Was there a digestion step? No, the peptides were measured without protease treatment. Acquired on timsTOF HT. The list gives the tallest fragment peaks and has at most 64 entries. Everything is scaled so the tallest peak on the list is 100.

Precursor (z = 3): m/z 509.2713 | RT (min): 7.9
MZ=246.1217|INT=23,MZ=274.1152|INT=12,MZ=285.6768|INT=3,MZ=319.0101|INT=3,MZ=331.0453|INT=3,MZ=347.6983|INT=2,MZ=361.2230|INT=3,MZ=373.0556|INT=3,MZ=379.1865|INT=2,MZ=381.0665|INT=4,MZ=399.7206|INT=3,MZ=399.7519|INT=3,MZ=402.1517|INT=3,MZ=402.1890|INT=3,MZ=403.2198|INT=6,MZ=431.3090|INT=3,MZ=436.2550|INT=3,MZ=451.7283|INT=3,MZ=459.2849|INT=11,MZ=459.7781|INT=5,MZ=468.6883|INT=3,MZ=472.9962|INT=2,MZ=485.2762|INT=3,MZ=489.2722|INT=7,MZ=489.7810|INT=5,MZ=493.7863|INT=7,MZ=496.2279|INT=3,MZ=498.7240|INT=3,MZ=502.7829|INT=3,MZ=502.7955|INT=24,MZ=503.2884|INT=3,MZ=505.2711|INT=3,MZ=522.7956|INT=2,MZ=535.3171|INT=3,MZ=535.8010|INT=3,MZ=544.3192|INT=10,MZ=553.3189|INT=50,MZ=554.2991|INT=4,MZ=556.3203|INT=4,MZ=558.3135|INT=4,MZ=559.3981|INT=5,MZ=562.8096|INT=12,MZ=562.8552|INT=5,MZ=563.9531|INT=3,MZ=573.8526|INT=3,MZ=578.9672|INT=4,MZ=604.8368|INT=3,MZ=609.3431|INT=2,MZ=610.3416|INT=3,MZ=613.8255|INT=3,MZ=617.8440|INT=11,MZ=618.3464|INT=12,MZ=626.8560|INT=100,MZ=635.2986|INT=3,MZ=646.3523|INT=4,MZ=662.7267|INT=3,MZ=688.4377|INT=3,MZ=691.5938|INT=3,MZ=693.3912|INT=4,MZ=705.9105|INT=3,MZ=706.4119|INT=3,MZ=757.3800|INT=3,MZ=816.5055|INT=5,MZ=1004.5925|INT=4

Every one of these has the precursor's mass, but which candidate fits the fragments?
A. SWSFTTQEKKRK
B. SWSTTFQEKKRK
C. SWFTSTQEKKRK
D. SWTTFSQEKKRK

Candidate C. Compare the matched b and y ions: 7 for A, 6 for B, 10 for C and 6 for D.

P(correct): 90%
Annotation: a2 at 246.12, b2 at 274.12, y6-H2O^2+ at 399.75, y3 at 431.31, y7^2+ at 459.28, y8-H2O^2+ at 493.79, y8^2+ at 502.80, y9-H2O^2+ at 544.32, y9^2+ at 553.32, y4 at 559.40, y10-H2O^2+ at 617.84, y10-NH3^2+ at 618.35, y10^2+ at 626.86, y5 at 688.44, y6 at 816.51, y8 at 1004.59